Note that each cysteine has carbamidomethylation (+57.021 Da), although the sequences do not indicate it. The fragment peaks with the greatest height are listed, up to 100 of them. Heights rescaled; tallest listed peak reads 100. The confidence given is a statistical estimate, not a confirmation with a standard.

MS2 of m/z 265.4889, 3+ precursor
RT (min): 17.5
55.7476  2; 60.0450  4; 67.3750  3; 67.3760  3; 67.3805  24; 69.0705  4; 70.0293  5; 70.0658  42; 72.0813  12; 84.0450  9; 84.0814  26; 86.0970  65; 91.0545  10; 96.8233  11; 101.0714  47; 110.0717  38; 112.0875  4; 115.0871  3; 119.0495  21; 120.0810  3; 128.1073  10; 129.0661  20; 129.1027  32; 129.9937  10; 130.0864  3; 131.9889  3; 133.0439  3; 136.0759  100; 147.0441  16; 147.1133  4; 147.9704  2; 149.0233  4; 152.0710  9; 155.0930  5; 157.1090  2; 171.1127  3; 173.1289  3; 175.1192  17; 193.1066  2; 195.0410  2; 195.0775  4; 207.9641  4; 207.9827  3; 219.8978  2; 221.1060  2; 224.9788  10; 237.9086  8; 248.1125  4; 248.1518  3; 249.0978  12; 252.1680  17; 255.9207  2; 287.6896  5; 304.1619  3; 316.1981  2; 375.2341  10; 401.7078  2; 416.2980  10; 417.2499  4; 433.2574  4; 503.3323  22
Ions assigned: imm. S (60.05), imm. K-NH3 (84.08), imm. L/I (86.10), imm. R-NH3 (112.09), y1-H2O (129.10), y1-NH3 (130.09), imm. Y (136.08), y1 (147.11), y4^2 (252.17), y5^2 (287.69), y6^2 (316.20), y3 (416.30), y4 (503.33)
Match: YGASLRK, probability 95%
Modified residues: none
Molecular formula: C35H59N11O10
Calculated monoisotopic mass: 793.4446 Da
Intensity explained: 41%
Bonds covered: 5 of 6
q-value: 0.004
Observed mass: 793.445 Da

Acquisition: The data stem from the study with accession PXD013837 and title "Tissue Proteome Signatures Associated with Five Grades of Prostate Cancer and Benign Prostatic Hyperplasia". Species of origin: Homo sapiens. Conditions of this sample: material: prostate tissue; clinical group: benign prostatic hyperplasia. Proteins were cut into peptides with trypsin. MS2 spectra: HCD, acquired on Q Exactive.